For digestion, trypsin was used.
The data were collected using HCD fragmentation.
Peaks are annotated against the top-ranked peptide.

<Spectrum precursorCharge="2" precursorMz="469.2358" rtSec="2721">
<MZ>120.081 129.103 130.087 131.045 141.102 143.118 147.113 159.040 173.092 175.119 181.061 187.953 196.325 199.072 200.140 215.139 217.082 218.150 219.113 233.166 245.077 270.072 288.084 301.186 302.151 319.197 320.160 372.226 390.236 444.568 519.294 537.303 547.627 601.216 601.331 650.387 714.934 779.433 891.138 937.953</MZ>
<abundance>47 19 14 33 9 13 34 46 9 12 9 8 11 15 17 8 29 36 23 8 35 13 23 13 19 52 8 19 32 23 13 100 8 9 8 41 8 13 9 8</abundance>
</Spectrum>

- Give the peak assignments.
  120.081 (imm F), 129.103 (y1-H2O), 130.087 (y1-NH3), 131.045 (a1), 147.113 (y1), 159.040 (b1), 173.092 (int AT), 200.140 (y2-H2O), 218.150 (y2), 219.113 (int FA), 270.072 (b2-H2O), 288.084 (b2), 301.186 (y3-H2O), 302.151 (int FAT-H2O), 319.197 (y3), 320.160 (int FAT), 372.226 (y4-H2O), 390.236 (y4), 519.294 (y5-H2O), 537.303 (y5), 650.387 (y6), 779.433 (y7)

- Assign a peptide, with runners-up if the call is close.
  - [Carbamyl]-DEIFATAK (0.99)

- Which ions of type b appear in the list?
  b1 and b2.

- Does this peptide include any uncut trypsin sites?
  The peptide contains none.

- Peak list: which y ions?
  y1, y2, y3, y4, y5, y6 and y7.